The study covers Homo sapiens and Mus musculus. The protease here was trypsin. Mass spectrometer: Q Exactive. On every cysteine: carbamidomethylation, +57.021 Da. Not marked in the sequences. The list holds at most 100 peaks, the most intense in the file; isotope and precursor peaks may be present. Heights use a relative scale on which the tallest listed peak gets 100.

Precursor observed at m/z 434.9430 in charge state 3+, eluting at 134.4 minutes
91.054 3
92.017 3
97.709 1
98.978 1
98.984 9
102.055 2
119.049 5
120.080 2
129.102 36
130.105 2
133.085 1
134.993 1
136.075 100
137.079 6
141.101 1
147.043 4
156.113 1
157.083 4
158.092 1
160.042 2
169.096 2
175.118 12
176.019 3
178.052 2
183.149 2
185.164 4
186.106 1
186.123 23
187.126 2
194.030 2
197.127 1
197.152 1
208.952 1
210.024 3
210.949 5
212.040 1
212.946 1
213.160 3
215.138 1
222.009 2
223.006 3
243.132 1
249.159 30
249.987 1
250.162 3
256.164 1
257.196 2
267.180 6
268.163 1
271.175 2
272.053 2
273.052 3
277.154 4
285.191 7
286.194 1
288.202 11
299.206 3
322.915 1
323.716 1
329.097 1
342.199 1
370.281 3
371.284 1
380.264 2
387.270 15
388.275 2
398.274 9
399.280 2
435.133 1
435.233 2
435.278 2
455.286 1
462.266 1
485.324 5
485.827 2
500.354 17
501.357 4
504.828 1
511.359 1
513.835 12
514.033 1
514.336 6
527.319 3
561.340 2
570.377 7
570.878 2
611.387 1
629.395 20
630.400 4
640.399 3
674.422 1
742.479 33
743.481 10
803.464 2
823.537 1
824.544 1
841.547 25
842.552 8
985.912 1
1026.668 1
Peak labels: 136.075 (immonium Y) | 742.479 (y6) | 249.159 (a2) | 841.547 (y7) | 186.123 (int GK) | 629.395 (y5) | 500.354 (y4) | 387.270 (y3) | 513.835 (y9^2) | 175.118 (y1) | 288.202 (y2) | 743.481 (y6 isotope) | 398.274 (int LGKV) | 842.552 (y7 isotope) | 285.191 (int GKV) | 570.377 (y10^2) | 137.079 (immonium Y isotope) | 514.336 (y9^2 isotope) | 485.324 (y8^2) | 501.357 (y4 isotope) | 277.154 (b2) | 630.400 (y5 isotope) | 185.164 (int VL-CO) | 299.206 (int LGK) | 250.162 (a2 isotope) | 213.160 (int VL) | 102.055 (immonium E) | 570.878 (y10^2 isotope) | 271.175 (y2-NH3) | 485.827 (y8^2 isotope) | 561.340 (b5) | 388.275 (y3 isotope) | 399.280 (int LGKV isotope) | 187.126 (int GK isotope) | 803.464 (b7) | 158.092 (y1-NH3) | 611.387 (y5-H2O) | 286.194 (int GKV isotope) | 823.537 (y7-H2O) | 1026.668 (y9) | 455.286 (int VLEL) | 243.132 (int LE) | 342.199 (int VLE) | 215.138 (int LE-CO) | 504.828 (y9-H2O^2) | 674.422 (b6) | 462.266 (b4) | 824.544 (y7-H2O isotope)
Best hit: YLGKVLELVLR [almost certain, 99%]
Calculated mass: 1301.8071 Da
Precursor mass error: +0.0 ppm
Cleavages seen: 10 of 10
Source protein: Clustered mitochondria protein homolog (CLUH, O75153)
Residues the ladder does not order: none